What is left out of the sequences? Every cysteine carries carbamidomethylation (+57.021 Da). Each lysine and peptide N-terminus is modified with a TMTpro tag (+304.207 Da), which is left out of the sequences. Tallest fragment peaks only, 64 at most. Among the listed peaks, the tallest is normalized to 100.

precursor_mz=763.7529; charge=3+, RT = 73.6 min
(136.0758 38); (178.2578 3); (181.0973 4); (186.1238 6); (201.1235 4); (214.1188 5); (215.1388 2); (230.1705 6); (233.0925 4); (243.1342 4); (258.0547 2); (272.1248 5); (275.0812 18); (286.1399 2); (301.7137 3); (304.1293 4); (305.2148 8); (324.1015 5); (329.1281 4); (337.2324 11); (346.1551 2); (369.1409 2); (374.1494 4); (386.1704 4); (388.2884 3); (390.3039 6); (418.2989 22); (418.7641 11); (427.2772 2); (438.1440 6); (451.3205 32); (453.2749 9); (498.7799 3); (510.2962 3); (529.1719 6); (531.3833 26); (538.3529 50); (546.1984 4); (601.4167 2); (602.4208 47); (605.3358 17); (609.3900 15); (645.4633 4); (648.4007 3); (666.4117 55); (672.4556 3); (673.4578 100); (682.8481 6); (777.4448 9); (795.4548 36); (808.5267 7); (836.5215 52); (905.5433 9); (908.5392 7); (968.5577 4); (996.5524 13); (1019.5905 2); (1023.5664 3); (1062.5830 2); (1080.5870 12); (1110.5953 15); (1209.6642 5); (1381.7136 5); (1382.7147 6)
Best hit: LIAAYCNVGDIEGASK (99%)
Monoisotopic mass: 2288.2332 Da
Mass error: +1.6 ppm
Explained intensity: 83%
Bonds covered: 15 of 15
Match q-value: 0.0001
Protein: Leucine-rich PPR motif-containing protein, mitochondrial (Lrpprc, Q6PB66)
Location: 202-217
Organism: Mus musculus
Residues the ladder does not order: none
Interpreted peaks:
451.3205  y1 +K
538.3529  y2 +S
609.3900  y3 +A
666.4117  y4 +G
795.4548  y5 +E
908.5392  y6 +I
1023.5664  y7 +D
1080.5870  y8 +G
418.2989  b1 +L
531.3833  b2 +I
602.4208  b3 +A
673.4578  b4 +A
836.5215  b5 +Y
996.5524  b6 +C
1110.5953  b7 +N
1209.6642  b8 +V
1381.7136  b10 +GD
648.4007  y4-18
777.4448  y5-18
1062.5830  y8-18
390.3039  a1
645.4633  a4
808.5267  a5
968.5577  a6
186.1238  int NV-28
214.1188  int NV
215.1388  int IE-28
243.1342  int IE
272.1248  int VGD
275.0812  int CN
286.1399  int GDI
324.1015  int YC
374.1494  int CNV
386.1704  int NVGD
438.1440  int YCN
136.0758  imm(Y)
305.2148  tag ion
1382.7147  b10 isotope

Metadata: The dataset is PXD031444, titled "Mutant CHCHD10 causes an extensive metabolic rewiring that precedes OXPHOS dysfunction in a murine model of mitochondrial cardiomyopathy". Sample: Mus musculus. Recorded for this sample: material: heart. The digesting enzyme was trypsin. MS instrument: Orbitrap Fusion Lumos | fragmentation: HCD.